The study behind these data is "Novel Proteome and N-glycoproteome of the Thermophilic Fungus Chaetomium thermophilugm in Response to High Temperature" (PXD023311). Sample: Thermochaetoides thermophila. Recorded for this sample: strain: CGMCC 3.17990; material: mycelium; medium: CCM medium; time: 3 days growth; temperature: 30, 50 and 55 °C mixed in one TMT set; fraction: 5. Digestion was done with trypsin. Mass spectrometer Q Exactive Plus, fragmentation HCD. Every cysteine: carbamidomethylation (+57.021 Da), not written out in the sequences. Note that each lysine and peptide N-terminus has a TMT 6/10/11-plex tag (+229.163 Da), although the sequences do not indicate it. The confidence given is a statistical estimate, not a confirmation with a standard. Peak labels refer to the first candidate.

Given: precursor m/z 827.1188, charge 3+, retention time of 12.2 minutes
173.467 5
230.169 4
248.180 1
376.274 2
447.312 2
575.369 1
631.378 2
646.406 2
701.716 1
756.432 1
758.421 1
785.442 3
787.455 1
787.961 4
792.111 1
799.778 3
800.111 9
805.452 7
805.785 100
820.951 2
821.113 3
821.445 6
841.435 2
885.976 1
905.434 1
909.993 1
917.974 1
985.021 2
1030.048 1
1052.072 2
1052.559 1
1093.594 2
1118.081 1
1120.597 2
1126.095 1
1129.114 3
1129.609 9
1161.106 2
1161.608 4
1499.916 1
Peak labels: 376.274: y1+ +K | 447.312: y2+ +A | 575.369: y3+ +Q | 646.406: y4+ +A | 631.378: y7++ +KEE | 787.961: y10++ +LAE | 909.993: y12++ +ED | 1052.072: y15++ +AGR | 701.716: y15+++ | 905.434: b6+ | 758.421: y5-NH3+ | 841.435: b6-CH4SO+ | 805.785: parent-CH4SO+++ | 821.113: parent-H2O+++ | 821.445: parent-NH3+++ | 230.169: whole tag
Proposed sequence: M(ox)AGREDLAEKEEAQAK
Estimated confidence: probable, 90%
Competing matches: none close
Formula: C96[13C]12H182N25[15N]3O35S | Calculated monoisotopic mass: 2478.3357 Da | Error: -0.4 ppm | Bonds covered: 8 of 15 | Species: Chaetomium thermophilum | Order not fixed by the main ion series: A2-R4, E5-D6, L7-E9, K10-E12